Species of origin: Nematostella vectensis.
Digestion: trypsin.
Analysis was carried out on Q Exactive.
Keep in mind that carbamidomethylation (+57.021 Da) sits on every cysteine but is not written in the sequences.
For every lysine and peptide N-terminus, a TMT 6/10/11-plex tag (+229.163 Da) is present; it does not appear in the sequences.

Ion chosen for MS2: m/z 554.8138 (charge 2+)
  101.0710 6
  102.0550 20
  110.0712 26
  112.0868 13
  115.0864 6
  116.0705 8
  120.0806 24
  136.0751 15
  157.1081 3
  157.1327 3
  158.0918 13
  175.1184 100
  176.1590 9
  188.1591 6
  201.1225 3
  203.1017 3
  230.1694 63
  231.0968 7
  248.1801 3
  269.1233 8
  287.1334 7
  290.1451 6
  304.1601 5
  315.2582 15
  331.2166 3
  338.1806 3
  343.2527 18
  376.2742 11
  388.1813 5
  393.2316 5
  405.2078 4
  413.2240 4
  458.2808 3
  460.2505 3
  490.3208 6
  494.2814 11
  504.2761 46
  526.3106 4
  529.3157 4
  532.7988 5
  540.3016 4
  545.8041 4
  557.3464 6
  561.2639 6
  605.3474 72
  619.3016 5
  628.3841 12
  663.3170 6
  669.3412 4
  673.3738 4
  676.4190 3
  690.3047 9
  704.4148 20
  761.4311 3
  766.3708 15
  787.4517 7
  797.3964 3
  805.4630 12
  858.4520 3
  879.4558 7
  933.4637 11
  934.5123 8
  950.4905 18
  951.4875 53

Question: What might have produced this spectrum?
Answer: LFDVTER [very high, 99%]

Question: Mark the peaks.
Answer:
102.0550 imm(E)
112.0868 imm(R-NH3)
120.0806 imm(F)
157.1081 y1-H2O+
158.0918 y1-NH3+
175.1184 y1+
201.1225 VT internal
203.1017 TE-CO internal
230.1694 whole tag
231.0968 TE internal
287.1334 y2-NH3+
304.1601 y2+
315.2582 a1+
343.2527 b1+
388.1813 y3-NH3+
405.2078 y3+
490.3208 b2+
504.2761 y4+
545.8041 p-H2O++
605.3474 b3+
619.3016 y5+
676.4190 a4+
704.4148 b4+
766.3708 y6+
787.4517 b5-H2O+
805.4630 b5+
934.5123 b6+